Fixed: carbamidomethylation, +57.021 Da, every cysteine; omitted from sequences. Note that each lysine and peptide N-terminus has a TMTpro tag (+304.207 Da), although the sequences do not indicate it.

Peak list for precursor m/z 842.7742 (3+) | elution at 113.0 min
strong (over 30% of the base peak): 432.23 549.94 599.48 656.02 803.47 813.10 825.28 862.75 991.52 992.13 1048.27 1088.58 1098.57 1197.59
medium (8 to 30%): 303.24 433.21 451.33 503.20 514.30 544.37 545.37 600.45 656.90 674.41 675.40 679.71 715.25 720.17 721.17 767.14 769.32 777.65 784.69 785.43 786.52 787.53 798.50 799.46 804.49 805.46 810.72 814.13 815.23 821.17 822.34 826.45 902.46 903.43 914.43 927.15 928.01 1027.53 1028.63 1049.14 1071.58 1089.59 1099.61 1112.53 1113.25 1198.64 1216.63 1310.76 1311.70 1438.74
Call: TYETDLAVLQWVEELEQR
How sure: 0.99
Close rivals: none found
Modifications: only the fixed ones
Elemental formula: C107[13C]7H177N25[15N]2O37
Theoretical neutral mass: 2525.2974 Da
Precursor mass error: +1.3 ppm
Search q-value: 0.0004
Organism: Homo sapiens
Order not fixed by the main ion series: T1-T4, Q17-R18
Explained peaks: 303.24 [y2]; 432.23 [y3]; 433.21 [y3 M+1]; 545.37 [y4]; 549.94 [b7(2+)]; 599.48 [b8(2+)]; 656.02 [b9(2+)]; 674.41 [y5]; 675.40 [y5 M+1]; 715.25 [y11(2+)]; 720.17 [b10(2+)]; 785.43 [y6-H2O]; 799.46 [b4]; 803.47 [y6]; 804.49 [y6 M+1]; 813.10 [b11(2+)]; 862.75 [b12(2+)]; 902.46 [y7]; 903.43 [y7 M+1]; 914.43 [b5]; 927.15 [b13(2+)]; 991.52 [b14(2+)]; 1027.53 [b6]; 1048.27 [b15(2+)]; 1071.58 [y8-NH3]; 1088.58 [y8]; 1089.59 [y8 M+1]; 1098.57 [b7]; 1099.61 [b7 M+1]; 1112.53 [b16(2+)]; 1197.59 [b8]; 1198.64 [b8 M+1]; 1216.63 [y9]; 1310.76 [b9]; 1311.70 [b9 M+1]; 1438.74 [b10]

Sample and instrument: The material is from Homo sapiens. Digested with trypsin. Spectra were acquired by CID fragmentation; the instrument was Orbitrap Eclipse. Expect fragment mass errors of up to 0.5 m/z.